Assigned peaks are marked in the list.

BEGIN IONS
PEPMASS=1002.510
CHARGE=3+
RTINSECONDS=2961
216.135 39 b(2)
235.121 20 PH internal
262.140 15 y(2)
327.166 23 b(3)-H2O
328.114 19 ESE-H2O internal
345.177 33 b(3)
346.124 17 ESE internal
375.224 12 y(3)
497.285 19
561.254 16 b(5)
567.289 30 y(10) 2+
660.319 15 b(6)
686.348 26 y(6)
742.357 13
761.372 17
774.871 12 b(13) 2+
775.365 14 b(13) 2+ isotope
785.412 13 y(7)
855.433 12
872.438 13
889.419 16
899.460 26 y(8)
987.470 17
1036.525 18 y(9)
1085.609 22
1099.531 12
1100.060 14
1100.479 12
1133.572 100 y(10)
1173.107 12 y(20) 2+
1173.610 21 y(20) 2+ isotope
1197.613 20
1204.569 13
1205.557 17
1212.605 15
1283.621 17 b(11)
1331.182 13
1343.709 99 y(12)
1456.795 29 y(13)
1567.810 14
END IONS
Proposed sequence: SKESEVFYELAHQLPLPHNVSSHLDK with an M+1 precursor (prob. 0.65); or SKESEVFYELAHQ(deam)LPLPHNVSSHLDK (prob. 0.20); or other (prob. 0.15)
The extra dalton could be deamidation or an isotope peak.
From protein: Hypoxia-inducible factor 1-alpha (HIF1A, Q16665)
Position in protein: 31-56
Measured neutral mass: 3004.508 Da (M+1 peak)

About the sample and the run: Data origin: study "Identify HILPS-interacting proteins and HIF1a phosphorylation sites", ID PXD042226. Source organism: Homo sapiens. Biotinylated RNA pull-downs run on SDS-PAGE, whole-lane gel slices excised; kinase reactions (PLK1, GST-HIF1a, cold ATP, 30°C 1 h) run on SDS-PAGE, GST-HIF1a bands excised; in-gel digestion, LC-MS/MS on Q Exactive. Sample conditions: material: in vitro kinase reaction (recombinant GST-HIF1a); treatment: kinase: PLK1 K82R (kinase-dead control). Proteins were subjected to digestion with trypsin. Data were collected with HCD fragmentation on Q Exactive.